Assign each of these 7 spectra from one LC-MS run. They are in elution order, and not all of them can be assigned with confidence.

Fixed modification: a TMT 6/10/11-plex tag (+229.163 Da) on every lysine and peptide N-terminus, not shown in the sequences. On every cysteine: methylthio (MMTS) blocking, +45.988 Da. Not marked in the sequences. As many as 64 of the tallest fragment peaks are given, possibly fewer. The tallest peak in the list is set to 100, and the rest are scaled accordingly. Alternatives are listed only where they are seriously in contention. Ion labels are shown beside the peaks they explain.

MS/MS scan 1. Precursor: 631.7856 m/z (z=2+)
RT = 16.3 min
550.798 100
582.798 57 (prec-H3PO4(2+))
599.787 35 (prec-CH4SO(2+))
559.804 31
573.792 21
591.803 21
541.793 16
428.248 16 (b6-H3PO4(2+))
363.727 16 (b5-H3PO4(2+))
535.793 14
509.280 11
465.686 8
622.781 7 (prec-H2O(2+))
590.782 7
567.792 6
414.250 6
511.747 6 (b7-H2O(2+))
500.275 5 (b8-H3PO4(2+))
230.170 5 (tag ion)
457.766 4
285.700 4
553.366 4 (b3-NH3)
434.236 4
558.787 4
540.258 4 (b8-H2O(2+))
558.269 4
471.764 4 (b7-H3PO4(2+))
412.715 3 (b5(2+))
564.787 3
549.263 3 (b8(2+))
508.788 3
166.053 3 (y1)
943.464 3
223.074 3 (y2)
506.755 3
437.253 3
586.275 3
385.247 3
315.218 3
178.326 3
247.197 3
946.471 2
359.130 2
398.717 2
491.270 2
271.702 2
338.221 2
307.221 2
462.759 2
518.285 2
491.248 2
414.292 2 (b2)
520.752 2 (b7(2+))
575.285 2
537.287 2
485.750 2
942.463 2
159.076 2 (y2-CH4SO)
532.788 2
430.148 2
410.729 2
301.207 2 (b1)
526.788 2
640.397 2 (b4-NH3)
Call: ALRSS(ph)ESGM(ox) (65%); something else (35%)

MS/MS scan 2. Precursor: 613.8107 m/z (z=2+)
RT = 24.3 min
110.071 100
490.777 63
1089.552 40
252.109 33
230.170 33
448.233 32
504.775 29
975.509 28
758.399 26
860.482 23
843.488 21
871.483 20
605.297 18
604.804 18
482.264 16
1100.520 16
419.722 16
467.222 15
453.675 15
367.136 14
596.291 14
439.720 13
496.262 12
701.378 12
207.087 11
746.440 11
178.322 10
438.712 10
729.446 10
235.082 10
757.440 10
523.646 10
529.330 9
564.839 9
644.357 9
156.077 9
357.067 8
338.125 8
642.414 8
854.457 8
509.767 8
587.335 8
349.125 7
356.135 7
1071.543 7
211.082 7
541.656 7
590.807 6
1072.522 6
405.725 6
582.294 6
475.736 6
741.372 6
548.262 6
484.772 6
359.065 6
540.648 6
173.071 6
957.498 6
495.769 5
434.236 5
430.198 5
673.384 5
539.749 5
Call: unassigned

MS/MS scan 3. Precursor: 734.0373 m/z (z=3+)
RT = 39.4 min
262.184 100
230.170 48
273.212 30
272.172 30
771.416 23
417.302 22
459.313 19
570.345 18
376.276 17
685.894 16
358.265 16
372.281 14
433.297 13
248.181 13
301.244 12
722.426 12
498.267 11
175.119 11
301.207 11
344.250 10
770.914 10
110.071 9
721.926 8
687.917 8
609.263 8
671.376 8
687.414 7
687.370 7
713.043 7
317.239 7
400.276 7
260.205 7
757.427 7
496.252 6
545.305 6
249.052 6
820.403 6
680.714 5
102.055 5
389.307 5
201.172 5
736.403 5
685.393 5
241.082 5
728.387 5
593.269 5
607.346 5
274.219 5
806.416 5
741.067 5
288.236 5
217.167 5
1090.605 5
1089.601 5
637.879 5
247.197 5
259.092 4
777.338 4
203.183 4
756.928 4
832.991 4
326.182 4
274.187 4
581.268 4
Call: no peptide assigned

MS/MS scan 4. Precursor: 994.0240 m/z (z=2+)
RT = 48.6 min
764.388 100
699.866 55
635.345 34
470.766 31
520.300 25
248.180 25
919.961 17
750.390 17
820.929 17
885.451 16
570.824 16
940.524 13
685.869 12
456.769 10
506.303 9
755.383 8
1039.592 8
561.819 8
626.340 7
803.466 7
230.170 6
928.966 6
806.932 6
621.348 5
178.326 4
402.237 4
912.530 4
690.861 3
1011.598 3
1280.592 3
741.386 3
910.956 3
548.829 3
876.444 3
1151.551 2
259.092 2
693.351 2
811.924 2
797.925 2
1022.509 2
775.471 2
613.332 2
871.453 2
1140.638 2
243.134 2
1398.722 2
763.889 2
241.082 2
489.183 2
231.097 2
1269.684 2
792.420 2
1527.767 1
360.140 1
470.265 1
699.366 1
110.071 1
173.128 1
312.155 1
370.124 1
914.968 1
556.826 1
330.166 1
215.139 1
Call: unassigned

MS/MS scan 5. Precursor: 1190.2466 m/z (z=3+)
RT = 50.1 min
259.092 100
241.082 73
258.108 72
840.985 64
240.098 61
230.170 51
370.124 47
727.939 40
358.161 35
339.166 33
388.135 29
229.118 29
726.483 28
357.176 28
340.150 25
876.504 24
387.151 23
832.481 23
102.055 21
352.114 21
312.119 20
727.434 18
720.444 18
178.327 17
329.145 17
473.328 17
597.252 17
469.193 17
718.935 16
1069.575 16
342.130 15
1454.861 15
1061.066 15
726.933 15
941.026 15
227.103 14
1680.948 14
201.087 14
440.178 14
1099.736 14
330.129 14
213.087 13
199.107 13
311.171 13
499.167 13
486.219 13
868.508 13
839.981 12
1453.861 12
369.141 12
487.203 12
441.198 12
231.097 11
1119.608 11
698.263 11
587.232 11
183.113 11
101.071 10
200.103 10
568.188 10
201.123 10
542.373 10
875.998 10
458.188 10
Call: no peptide assigned

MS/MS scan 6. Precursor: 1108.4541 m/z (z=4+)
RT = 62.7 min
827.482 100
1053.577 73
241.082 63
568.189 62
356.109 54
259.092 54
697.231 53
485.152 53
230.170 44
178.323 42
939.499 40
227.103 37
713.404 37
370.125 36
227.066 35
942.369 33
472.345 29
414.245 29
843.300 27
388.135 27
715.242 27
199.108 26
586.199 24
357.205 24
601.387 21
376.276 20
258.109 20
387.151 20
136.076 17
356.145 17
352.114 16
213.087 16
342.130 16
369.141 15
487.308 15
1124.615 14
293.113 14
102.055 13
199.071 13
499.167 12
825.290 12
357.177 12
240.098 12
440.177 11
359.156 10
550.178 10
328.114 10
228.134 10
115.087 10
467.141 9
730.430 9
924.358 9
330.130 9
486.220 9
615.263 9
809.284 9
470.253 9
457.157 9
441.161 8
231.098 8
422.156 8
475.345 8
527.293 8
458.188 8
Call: no confident match

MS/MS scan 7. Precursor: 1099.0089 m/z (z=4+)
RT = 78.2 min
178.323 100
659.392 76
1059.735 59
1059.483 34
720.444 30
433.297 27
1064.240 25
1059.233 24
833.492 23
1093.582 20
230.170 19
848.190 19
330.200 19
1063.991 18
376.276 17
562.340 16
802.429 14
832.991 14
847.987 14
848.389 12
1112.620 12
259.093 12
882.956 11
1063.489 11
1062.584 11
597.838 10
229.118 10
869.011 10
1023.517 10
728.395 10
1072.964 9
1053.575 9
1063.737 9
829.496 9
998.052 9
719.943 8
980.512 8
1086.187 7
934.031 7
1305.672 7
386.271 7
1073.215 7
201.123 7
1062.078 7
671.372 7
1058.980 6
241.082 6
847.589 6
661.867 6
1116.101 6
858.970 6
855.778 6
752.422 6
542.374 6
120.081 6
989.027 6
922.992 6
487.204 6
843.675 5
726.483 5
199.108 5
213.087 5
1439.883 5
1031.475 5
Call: no peptide assigned

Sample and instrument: Sample source (organism): Mus musculus. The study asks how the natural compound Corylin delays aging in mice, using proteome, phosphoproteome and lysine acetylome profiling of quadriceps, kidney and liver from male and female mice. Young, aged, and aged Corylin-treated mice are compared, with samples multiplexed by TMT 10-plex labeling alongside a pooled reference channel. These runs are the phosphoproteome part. The sample was digested using trypsin. Instrument used: Orbitrap Fusion Lumos.